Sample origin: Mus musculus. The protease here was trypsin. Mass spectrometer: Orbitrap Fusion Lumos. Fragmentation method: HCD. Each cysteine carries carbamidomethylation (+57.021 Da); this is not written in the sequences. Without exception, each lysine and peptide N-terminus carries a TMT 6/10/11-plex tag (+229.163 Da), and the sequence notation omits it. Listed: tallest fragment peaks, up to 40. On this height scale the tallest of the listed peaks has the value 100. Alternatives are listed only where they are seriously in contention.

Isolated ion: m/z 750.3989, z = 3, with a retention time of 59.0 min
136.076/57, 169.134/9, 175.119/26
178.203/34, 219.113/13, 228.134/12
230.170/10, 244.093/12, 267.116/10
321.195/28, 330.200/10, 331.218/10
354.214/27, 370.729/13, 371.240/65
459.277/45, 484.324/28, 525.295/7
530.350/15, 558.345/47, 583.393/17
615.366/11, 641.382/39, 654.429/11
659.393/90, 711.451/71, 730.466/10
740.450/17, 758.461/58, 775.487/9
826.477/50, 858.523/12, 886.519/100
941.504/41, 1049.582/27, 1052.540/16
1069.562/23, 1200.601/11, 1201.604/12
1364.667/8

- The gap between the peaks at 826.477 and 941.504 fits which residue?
  Gap of 115.027 observed, consistent with residue mass 115.027 for aspartate (D).

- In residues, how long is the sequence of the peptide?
  A total of 18 residues.

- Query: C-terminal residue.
  R (arginine).

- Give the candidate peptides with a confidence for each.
  TQVTVQYMQDN[Deamidated]GAVIPVR
Conf.: 99%
Other possibilities: n/a

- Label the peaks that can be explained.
  Y immonium 136.076
y1 175.119
QV internal 228.134
cleaved tag 230.170
QD internal 244.093
b1 331.218
y3-NH3 354.214
y3 371.240
b2 459.277
y4 484.324
a3 530.350
b3 558.345
y5 583.393
b4-H2O 641.382
y6 654.429
b4 659.393
y7 711.451
a5 730.466
b5-H2O 740.450
b5 758.461
y8 826.477
a6 858.523
b6 886.519
y9 941.504
b7 1049.582
y10-NH3 1052.540
y10 1069.562
y11 1200.601
y11 isotope 1201.604